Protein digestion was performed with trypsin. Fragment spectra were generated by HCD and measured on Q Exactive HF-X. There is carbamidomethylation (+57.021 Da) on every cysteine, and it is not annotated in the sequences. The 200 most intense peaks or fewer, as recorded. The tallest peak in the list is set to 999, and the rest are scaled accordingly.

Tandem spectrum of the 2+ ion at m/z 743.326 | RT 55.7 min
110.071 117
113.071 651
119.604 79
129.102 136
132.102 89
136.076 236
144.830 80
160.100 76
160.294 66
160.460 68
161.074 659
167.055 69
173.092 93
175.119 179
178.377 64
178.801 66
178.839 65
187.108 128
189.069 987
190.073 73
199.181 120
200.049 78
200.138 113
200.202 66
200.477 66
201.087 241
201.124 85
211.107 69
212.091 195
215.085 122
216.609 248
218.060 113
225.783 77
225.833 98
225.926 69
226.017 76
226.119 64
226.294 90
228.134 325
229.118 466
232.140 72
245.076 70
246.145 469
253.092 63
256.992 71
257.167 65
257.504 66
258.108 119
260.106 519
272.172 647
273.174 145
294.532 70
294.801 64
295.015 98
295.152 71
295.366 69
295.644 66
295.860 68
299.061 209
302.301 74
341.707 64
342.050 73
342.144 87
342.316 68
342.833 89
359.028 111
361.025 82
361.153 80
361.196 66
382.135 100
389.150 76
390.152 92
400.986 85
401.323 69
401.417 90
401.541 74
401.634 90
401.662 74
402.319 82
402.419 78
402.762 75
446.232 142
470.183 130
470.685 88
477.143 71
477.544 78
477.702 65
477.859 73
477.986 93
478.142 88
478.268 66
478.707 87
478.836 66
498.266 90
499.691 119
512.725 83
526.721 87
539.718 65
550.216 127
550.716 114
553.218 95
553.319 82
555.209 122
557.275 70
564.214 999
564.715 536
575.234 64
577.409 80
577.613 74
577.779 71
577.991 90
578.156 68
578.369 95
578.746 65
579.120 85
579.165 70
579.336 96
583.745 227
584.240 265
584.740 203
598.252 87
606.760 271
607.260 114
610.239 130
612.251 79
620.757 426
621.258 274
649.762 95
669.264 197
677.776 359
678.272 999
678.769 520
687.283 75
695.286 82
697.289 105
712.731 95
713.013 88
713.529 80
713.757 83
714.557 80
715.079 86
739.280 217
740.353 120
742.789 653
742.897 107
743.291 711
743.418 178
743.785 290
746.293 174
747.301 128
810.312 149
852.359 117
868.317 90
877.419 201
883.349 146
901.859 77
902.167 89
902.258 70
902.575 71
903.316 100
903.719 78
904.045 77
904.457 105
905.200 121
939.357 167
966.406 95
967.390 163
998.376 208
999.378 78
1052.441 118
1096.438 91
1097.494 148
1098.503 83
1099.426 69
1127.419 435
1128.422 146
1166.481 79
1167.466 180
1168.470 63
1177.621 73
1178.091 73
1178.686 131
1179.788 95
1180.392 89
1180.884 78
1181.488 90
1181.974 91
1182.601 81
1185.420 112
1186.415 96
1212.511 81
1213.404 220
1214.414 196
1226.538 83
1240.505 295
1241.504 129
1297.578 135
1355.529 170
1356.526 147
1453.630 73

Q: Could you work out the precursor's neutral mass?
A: 1484.637 Da, from (m/z − 1.00728) × 2.

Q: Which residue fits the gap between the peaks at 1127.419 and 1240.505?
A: Gap of 113.086 observed, consistent with residue mass 113.084 for leucine or isoleucine (L/I).

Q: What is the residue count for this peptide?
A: The peptide is 13 residues long.

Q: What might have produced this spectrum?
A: GMAEGYHHDELNL (very strong, 99%)

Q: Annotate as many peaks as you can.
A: 132.102 y1+, 246.145 y2+, 740.353 y6+, 877.419 y7+, 1097.494 y9+, 1226.538 y10+, 1297.578 y11+, 189.069 b2+, 260.106 b3+, 389.150 b4+, 746.293 b7+, 883.349 b8+, 998.376 b9+, 499.691 b9++, 1127.419 b10+, 564.214 b10++, 1240.505 b11+, 620.757 b11++, 677.776 b12++, 228.134 y2-H2O+, 229.118 y2-NH3+, 555.209 b10-H2O++, 669.264 b12-NH3++, 161.074 a2+, 361.153 a4+, 1099.426 a10+, 1212.511 a11+, 173.092 internal AE-CO, 201.087 internal AE, 245.076 internal DE, 253.092 internal HD, 258.108 internal AEG, 382.135 internal HDE, 390.152 internal HHD, 553.218 internal YHHD, 110.071 immonium H, 136.076 immonium Y, 190.073 b2+ 13C, 564.715 b10++ 13C, 621.258 b11++ 13C, 747.301 b7+ 13C, 999.378 b9+ 13C, 1098.503 y9+ 13C, 1128.422 b10+ 13C, 1241.504 b11+ 13C

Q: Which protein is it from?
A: ATP-dependent 6-phosphofructokinase (A0A0F7SET5), residues 856 to 868.

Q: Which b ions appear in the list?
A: b2, b3, b4, b7, b8, b9, b10, b11 and b12.